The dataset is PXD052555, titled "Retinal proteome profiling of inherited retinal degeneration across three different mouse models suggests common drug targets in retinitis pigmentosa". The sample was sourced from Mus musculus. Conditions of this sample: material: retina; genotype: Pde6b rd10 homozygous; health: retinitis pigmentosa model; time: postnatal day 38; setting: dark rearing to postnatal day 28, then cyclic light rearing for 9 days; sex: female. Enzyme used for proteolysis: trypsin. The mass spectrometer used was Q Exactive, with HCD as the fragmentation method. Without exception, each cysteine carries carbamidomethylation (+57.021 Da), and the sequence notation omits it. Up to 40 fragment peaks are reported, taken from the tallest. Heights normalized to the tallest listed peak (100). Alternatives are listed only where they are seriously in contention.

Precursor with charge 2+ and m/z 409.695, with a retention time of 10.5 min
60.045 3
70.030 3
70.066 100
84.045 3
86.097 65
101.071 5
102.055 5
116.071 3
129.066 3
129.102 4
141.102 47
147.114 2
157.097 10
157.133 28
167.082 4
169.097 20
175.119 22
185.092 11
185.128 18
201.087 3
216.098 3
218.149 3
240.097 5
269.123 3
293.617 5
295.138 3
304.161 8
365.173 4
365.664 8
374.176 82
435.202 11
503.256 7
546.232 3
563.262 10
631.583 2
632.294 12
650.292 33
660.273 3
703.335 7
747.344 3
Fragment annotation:
175.119 y1 +R
304.161 y2 +E
435.202 y3 +M
563.262 y4 +Q
650.292 y5 +S
747.344 y6 +P
374.176 y6^2+
169.097 b2 +AP
546.232 y4-NH3
365.173 y6-H2O^2+
365.664 y6-NH3^2+
141.102 a2
157.097 internal PS-CO
167.082 internal PS-H2O
185.092 internal PS
216.098 internal SQ
60.045 S immonium
70.066 P immonium
84.045 E-H2O immonium
101.071 Q immonium
102.055 E immonium
Interpretation: APSQMER
How sure: very strong, 99%
Modified residues: none
Chemical formula: C32H55N11O12S
Matched intensity: 69%
Cleavages seen: 6 of 6
Protein's organism: Mus musculus
Measured neutral mass: 817.375 Da
Order not shown by the fragments: none